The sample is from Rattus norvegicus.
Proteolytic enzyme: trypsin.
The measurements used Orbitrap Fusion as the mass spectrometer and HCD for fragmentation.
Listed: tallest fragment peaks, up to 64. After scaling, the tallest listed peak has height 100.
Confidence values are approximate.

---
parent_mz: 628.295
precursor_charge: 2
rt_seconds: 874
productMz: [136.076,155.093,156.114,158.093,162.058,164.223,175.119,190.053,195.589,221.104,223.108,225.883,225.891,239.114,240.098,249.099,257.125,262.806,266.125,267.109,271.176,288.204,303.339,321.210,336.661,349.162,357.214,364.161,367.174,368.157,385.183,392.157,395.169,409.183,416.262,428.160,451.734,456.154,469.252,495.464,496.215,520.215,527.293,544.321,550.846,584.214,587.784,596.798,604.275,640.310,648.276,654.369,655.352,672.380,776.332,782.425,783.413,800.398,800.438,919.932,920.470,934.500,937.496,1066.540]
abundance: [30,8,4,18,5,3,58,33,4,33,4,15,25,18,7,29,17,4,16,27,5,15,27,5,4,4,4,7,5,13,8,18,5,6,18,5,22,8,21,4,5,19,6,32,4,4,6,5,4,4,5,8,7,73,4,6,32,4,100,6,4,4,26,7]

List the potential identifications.
(+42.01)-M(+15.99)EHQQQQLR, near certain

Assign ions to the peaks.
175.119 -> y1, 288.204 -> y2, 416.262 -> y3, 544.321 -> y4, 672.380 -> y5, 800.438 -> y6, 937.496 -> y7, 469.252 -> y7^2, 1066.540 -> y8, 190.053 -> b1, 456.154 -> b3, 584.214 -> b4, 158.093 -> y1-NH3, 271.176 -> y2-NH3, 527.293 -> y4-NH3, 655.352 -> y5-NH3, 783.413 -> y6-NH3, 920.470 -> y7-NH3, 392.157 -> b3-CH4SO, 520.215 -> b4-CH4SO, 648.276 -> b5-CH4SO, 776.332 -> b6-CH4SO, 162.058 -> a1, 428.160 -> a3, 239.114 -> int EH-CO, 249.099 -> int EH-H2O, 257.125 -> int QQ, 266.125 -> int HQ, 267.109 -> int EH, 385.183 -> int QQQ, 395.169 -> int EHQ

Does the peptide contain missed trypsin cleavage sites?
No missed sites.

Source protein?
Mitochondrial import inner membrane translocase subunit Tim10 B (Timm10b, Q9R1B1), residues 1 to 9.

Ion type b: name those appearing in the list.
b1, b3 and b4.